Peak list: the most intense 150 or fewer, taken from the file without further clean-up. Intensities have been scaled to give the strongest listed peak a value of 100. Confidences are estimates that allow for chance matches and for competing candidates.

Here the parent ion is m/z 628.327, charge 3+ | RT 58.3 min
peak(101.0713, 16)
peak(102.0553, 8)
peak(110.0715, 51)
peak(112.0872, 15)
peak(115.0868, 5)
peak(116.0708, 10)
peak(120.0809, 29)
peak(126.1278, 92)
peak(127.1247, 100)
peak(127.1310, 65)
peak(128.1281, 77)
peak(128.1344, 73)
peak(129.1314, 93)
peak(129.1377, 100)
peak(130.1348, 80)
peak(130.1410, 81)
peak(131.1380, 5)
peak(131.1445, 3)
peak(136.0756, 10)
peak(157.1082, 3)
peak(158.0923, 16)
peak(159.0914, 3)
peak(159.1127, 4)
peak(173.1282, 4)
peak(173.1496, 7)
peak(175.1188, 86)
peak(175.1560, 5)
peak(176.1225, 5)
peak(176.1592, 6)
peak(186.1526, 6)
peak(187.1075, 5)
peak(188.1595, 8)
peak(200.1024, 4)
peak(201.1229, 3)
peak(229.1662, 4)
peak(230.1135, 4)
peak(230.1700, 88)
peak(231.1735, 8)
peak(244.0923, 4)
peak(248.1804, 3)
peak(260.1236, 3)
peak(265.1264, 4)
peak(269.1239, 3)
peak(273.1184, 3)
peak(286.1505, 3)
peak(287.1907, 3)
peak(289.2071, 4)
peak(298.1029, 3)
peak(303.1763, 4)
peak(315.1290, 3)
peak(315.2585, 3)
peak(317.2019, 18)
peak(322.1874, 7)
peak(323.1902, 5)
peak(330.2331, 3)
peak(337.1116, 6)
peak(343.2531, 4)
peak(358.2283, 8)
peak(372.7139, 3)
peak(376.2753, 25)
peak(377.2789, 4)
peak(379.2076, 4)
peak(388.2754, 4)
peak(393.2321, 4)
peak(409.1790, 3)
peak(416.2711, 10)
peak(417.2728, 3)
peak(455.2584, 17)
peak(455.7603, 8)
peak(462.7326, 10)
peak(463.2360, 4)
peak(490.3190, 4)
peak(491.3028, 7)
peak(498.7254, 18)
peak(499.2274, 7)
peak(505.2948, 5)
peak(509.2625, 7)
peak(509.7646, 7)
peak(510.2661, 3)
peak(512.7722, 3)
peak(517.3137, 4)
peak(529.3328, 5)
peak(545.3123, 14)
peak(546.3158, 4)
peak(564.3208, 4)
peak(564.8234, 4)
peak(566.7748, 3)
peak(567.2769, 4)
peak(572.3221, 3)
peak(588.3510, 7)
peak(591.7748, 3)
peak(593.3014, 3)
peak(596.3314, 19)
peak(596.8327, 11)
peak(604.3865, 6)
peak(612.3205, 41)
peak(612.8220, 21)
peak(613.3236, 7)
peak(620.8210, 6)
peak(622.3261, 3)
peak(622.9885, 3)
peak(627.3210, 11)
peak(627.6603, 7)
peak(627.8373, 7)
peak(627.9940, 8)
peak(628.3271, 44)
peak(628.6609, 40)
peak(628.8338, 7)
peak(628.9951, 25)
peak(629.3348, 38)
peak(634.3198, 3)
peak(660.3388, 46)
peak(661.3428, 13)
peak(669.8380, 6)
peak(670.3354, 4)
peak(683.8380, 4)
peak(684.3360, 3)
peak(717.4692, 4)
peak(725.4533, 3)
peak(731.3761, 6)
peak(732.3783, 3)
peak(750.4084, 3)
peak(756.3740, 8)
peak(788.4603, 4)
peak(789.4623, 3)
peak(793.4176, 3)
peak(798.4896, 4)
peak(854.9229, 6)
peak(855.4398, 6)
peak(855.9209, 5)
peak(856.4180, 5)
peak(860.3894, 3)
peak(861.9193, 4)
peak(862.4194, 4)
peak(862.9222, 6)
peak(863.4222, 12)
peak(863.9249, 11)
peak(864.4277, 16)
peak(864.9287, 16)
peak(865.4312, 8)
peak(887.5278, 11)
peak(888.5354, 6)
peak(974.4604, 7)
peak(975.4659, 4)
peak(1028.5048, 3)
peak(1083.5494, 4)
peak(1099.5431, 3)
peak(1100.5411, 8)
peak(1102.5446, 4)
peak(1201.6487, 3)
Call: (tmt)-SVEDAQDVSLALTQR plus a sodium ion in place of a proton (+21.982 Da), site not determined, 0.90
Protein match: Collagen alpha-3(VI) chain (COL6A3, P12111); Position in protein: 1755-1769; Protein's organism: Homo sapiens; Observed mass: 1881.959 Da
Annotated peaks: 127.1247 is reporter | 129.1377 is reporter | 129.1314 is reporter | 126.1278 is reporter | 230.1700 is tag ion | 175.1188 is y1+ | 130.1410 is reporter | 130.1348 is reporter | 128.1281 is reporter | 128.1344 is reporter | 127.1310 is reporter | 660.3388 is b4+ | 628.3271 is p+++ | 612.3205 is y11++ | 628.6609 is p+++ 13C | 629.3348 is p+++ 13C3 | 628.9951 is p+++ 13C2 | 612.8220 is y11++ 13C | 317.2019 is b1+ | 158.0923 is y1-NH3+ | 101.0713 is imm Q | 112.0872 is imm R-NH3 | 545.3123 is b3+ | 661.3428 is b4+ 13C | 887.5278 is y8+ | 416.2711 is b2+ | 231.1735 is tag ion 13C | 102.0553 is imm E | 613.3236 is y11++ 13C2 | 588.3510 is y5+ | 669.8380 is y12++ | 731.3761 is b5+ | 337.1116 is AQD(na) internal | 888.5354 is y8+ 13C | 131.1380 is reporter | 176.1225 is y1+ 13C | 289.2071 is a1+ | 388.2754 is a2+ | 517.3137 is y4+ | 546.3158 is b3+ 13C | 788.4603 is y7+ | 670.3354 is y12++ 13C | 303.1763 is y2+ | 286.1505 is y2-NH3+ | 315.1290 is DAQ internal | 789.4623 is y7+ 13C | 131.1445 is reporter | 157.1082 is y1-H2O+ | 417.2728 is b2+ 13C | 732.3783 is b5+ 13C | 512.7722 is y9++ | 622.3261 is p-H2O+++

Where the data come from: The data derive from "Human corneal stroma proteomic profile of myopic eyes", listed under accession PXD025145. organism=Homo sapiens. The protein sample was treated with trypsin for digestion. Fragmentation: HCD; instrument: Q Exactive.